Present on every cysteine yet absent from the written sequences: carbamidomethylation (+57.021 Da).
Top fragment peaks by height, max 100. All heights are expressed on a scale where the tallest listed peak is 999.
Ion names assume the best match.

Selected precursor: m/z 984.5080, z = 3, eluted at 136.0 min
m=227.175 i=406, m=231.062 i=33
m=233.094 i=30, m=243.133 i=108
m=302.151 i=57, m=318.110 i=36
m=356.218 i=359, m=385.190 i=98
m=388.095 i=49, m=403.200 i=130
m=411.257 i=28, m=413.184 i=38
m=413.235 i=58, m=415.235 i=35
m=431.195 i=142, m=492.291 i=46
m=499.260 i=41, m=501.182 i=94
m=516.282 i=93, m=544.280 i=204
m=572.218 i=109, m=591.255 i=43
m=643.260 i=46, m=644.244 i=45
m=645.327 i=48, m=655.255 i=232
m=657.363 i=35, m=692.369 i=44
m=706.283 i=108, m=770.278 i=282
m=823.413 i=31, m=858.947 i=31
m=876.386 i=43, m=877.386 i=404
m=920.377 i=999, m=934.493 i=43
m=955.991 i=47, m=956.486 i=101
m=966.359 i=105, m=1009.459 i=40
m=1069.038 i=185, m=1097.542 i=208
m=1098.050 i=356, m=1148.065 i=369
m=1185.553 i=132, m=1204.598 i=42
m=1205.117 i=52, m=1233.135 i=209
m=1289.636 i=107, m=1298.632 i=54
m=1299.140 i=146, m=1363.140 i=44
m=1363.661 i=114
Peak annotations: b(2) (227.18), y(21)++ (1148.07), b(3) (356.22), y(20)++ iso1 (1098.05), y(23)++ (1233.14), y(20)++ (1097.54), b(5) (544.28), y(19)++ (1069.04), y(24)++ iso1 (1299.14), int. LEMG (431.20), int. MGIT (403.20), y(11) (1289.64), y(17)++ iso1 (956.49), a(5) (516.28), int. MGI (302.15), y(24)++ (1298.63), y(11)++ (645.33), y(17)++ (955.99), y(4) (492.29), y(25)++ (1363.14), y(6) (692.37), y(8) (934.49), y(22)++ (1204.60), int. EMG (318.11), b(6) (657.36), y(15)++ (858.95), b(16)-NH3++ (823.41)
First choice: ILEMGITGPEGHALSRPEELEAEAVFR
Reliability: good
Also possible: -
Modified residues: none; Calculated mass: 2950.4859 Da; Mass error: +5.5 ppm; Bonds covered: 13 of 26; Species: Mus musculus; Stretches of unproven order: P9-E10, G11-H12, A13-R16, P17-E19, L20-E21, A22-E23, A24-R27

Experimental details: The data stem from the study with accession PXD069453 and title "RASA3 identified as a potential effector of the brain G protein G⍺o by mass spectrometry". The sample is from Mus musculus. The sample: material: whole brain lysate immunoprecipitate; treatment: control IgG IP; extract: gel plug in-gel tryptic digest. The proteins had been digested by trypsin. Instrument: Q Exactive Plus.